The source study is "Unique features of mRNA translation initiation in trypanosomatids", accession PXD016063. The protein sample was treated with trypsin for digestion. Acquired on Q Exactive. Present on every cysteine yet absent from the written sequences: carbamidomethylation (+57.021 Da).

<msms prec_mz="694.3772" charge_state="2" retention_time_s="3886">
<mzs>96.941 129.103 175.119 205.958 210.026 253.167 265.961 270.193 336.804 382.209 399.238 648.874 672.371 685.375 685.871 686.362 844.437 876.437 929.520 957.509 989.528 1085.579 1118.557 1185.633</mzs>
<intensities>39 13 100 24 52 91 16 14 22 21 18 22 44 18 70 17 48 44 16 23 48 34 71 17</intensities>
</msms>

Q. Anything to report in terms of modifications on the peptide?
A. No, nothing to report.

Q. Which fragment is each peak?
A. y(1) +R = 175.12 | y(7) = 876.44 | y(8) +L = 989.53 | y(9) +E = 1118.56 | b(2) +IR = 270.19 | b(3) +E = 399.24 | b(7) = 844.44 | b(8) +L = 957.51 | b(9) +Q = 1085.58 | b(2)-NH3 = 253.17 | b(3)-NH3 = 382.21 | a(8) = 929.52 | p-H2O^2 = 685.38 | p-NH3^2 = 685.87

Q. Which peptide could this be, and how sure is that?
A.
1) IRELTACLQQR [probable, 90%]
2) IRELTACIQQR [unlikely, 10%]

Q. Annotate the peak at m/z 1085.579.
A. The ion observed at m/z 1085.579 is b(9). It represents the first 9 residues (IRELTACLQ), charge 1+.

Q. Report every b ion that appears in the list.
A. b2, b3, b7, b8 and b9.

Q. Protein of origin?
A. 40S ribosomal protein S3 (Tc00.1047053430605.29, Q4CUL0, Trypanosoma cruzi), residues 65 to 75 (shared; other genes: 2).